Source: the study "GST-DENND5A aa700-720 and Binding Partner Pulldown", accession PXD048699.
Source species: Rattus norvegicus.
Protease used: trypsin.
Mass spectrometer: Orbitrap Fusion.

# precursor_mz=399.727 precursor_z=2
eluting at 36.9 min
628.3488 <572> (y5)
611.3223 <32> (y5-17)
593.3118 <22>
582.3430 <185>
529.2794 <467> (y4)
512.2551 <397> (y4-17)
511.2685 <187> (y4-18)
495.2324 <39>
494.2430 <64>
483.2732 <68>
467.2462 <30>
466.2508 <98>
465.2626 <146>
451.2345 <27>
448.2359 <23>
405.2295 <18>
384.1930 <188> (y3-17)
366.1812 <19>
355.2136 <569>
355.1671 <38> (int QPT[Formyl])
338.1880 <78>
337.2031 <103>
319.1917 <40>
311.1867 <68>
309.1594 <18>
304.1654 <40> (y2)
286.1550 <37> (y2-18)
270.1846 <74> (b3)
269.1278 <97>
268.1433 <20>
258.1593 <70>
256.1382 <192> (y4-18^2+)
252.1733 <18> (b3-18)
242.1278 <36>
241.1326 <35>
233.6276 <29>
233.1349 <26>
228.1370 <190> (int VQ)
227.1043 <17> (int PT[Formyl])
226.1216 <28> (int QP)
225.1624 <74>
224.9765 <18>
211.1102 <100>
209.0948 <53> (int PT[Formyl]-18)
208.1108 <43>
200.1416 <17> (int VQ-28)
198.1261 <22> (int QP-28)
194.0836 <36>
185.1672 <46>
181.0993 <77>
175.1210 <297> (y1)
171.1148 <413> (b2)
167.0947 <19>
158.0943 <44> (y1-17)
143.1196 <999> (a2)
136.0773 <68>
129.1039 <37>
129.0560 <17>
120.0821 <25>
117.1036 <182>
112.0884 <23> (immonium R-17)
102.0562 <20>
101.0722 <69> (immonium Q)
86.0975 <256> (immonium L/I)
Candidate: GLVQPT[Formyl]R (probable, 90%)
Mods: formylation on T6
Chemical formula: C34H59N11O11
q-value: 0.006
Species: Schistosoma japonicum
Neutral mass: 797.439 Da
Stretches of unproven order: G1-L2, Q4-P5